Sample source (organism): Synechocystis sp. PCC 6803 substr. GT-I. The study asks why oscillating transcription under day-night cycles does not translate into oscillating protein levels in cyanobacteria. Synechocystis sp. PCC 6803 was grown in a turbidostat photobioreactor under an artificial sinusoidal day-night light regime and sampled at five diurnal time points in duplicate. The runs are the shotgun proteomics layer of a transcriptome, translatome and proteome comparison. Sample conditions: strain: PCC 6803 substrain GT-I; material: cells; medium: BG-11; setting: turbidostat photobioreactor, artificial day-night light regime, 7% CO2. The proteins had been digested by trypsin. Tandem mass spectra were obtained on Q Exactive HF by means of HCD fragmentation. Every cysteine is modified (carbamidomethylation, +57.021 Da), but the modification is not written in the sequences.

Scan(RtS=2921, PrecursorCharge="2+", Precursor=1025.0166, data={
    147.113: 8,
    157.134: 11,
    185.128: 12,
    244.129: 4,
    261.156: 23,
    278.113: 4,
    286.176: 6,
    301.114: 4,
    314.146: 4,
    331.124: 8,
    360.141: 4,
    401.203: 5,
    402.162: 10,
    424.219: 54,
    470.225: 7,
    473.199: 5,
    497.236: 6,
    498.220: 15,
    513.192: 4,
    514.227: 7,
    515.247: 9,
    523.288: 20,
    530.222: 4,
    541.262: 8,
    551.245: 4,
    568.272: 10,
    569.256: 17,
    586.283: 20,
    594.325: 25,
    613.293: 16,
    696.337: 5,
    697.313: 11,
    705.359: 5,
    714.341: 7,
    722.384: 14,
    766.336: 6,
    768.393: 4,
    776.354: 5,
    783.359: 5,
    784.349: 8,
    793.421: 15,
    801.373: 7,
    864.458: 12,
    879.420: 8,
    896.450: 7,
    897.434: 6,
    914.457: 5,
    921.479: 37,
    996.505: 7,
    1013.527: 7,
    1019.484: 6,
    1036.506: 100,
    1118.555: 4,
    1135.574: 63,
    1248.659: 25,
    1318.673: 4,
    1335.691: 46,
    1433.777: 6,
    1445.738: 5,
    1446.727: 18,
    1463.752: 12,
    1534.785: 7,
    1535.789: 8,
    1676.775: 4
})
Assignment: ALTDNAQSLVN(deam)GAAQAVYNK
Match confidence: confident
Modifications: deamidation on N11
Molecular formula: C87H141N25O32
Explained intensity: 89%
Protein match: C-phycocyanin alpha subunit (cpcA, Q54715)
Species: Synechocystis sp.
Peaks accounted for:
* 147.113 = y1
* 157.134 = a2
* 185.128 = b2
* 244.129 = y2-NH3
* 261.156 = y2
* 278.113 = YN internal
* 286.176 = b3
* 301.114 = DNA internal
* 314.146 = NAQ internal
* 331.124 = TDN internal
* 401.203 = b4
* 402.162 = TDNA internal
* 424.219 = y3
* 497.236 = b5-H2O
* 498.220 = b5-NH3
* 515.247 = b5
* 523.288 = y4
* 568.272 = b6-H2O
* 569.256 = b6-NH3
* 586.283 = b6
* 594.325 = y5
* 696.337 = b7-H2O
* 697.313 = b7-NH3
* 705.359 = y6-NH3
* 714.341 = b7
* 722.384 = y6
* 783.359 = b8-H2O
* 784.349 = b8-NH3
* 793.421 = y7
* 801.373 = b8
* 864.458 = y8
* 896.450 = b9-H2O
* 897.434 = b9-NH3
* 914.457 = b9
* 921.479 = y9
* 996.505 = b10-NH3
* 1013.527 = b10
* 1019.484 = y10-NH3
* 1036.506 = y10
* 1118.555 = y11-NH3
* 1135.574 = y11
* 1248.659 = y12
* 1318.673 = y13-NH3
* 1335.691 = y13
* 1445.738 = y14-H2O
* 1446.727 = y14-NH3
* 1463.752 = y14
* 1534.785 = y15
* 1535.789 = y15 13C